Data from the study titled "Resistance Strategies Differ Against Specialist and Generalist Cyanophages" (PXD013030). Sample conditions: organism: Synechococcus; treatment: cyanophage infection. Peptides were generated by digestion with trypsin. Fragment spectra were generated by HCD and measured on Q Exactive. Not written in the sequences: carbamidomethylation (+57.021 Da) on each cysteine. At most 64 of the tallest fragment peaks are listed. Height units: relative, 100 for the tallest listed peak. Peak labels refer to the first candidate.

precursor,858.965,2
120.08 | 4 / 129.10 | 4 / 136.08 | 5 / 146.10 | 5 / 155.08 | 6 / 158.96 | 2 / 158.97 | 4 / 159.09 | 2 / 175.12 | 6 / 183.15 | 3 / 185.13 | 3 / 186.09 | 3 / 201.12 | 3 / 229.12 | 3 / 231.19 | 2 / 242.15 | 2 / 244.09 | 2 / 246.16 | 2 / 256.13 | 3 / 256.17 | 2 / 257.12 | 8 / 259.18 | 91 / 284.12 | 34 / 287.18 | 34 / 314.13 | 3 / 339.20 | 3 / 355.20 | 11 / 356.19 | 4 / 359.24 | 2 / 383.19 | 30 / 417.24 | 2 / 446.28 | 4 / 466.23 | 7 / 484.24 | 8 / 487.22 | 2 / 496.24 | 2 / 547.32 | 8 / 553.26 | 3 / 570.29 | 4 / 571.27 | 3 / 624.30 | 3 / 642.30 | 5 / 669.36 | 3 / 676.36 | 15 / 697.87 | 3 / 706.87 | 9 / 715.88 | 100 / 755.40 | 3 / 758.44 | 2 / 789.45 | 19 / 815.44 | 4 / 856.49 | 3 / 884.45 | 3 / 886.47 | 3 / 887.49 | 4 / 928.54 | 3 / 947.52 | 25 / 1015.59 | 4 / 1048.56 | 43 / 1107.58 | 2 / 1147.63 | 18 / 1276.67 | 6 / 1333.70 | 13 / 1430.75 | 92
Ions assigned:
y1 175.12
y2 246.16
y3 359.24
y4 446.28
y5 547.32
y6 676.36
y7 789.45
y9 947.52
y10 1048.56
y11 1147.63
y12 1276.67
y13 1333.70
y14 1430.75
y14++ 715.88
b2 287.18
b5 570.29
b6 669.36
y14-H2O++ 706.87
a1 146.10
a2 259.18
internal-PG 155.08
internal-AI 185.13
internal-VT 201.12
internal-EV 229.12
internal-PGE 284.12
internal-PGEV 383.19
internal-PGEVT 484.24
internal-PGEVTS 571.27
immonium F 120.08
Possible identities:
1) (+26)-FLPGEVTSAIETSLAR, 0.75
Precursor neutral mass: 1715.915 Da